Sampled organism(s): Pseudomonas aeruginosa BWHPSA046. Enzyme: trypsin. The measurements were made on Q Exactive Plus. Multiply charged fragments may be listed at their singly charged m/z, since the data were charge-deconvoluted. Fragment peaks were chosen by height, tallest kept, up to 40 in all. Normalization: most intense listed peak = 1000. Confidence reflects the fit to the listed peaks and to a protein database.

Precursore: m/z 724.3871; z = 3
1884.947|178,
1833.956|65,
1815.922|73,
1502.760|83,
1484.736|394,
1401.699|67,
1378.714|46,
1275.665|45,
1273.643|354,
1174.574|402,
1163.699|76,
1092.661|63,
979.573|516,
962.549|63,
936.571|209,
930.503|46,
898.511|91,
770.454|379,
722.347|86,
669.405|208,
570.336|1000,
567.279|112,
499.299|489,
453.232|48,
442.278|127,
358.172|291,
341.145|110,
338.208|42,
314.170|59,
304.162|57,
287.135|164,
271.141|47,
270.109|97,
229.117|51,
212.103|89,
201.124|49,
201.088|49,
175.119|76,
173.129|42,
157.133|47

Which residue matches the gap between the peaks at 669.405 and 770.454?
Here the gap is 101.049, a match for threonine (T) with its residue mass of 101.048.

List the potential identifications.
(pyro)-QLLDGGLLHEDVQTVAGPGLR
Assignment confidence: near certain

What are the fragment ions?
570.336 (y6), 979.573 (y10-H2O), 499.299 (y5), 1174.574 (b11), 1484.736 (b14-H2O), 770.454 (y8), 1273.643 (b12), 669.405 (y7), 442.278 (y4), 567.279 (b6), 898.511 (y9), 212.103 (int(GPG)), 1502.760 (b14), 175.119 (y1), 1815.922 (y18-H2O), 1401.699 (b13), 1833.956 (y18), 229.117 (int(LD)), 201.124 (int(TV)), 453.232 (b4), 1378.714 (y13), 930.503 (b9), 338.208 (b3), 173.129 (int(TV-CO))

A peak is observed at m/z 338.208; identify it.
That peak, m/z 338.208, is b3: the first 3 residues (QLL), charge 1+.